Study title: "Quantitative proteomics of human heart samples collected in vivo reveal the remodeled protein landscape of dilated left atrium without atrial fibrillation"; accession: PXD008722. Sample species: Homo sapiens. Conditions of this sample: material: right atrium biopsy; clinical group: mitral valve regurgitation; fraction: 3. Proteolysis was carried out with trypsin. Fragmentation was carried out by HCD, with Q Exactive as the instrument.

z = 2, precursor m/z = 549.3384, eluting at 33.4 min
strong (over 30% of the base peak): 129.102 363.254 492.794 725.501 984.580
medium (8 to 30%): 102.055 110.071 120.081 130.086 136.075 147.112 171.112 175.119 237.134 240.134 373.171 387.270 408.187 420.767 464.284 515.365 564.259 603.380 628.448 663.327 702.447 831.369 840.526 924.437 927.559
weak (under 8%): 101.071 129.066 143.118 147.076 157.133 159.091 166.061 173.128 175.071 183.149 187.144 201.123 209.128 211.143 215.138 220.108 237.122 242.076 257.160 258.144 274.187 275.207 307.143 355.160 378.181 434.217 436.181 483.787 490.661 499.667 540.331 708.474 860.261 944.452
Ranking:
  IGSDPLKLVR (firm)
Modifications: none
Elemental formula: C49H88N14O14
Calculated mass: 1096.6604 Da
Mass error: +1.6 ppm
Matched intensity: 56%
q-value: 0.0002
Source protein: Triadin (TRDN, Q13061)
Location: 84-93
Organism: Homo sapiens
Order not shown by the fragments: none
Ion assignments: a2 (143.118), b2 (171.112), y1 (175.119), PL-CO internal (183.149), PL internal (211.143), b3-H2O (240.134), y2-NH3 (257.160), b3 (258.144), y2 (274.187), b4-H2O (355.160), y6++ (363.254), b4 (373.171), y3 (387.270), y7++ (420.767), y8++ (464.284), y9-H2O++ (483.787), y9++ (492.794), y4 (515.365), p-H2O++ (540.331), y5 (628.448), y6-NH3 (708.474), y6 (725.501), y7 (840.526), y8 (927.559), y9 (984.580)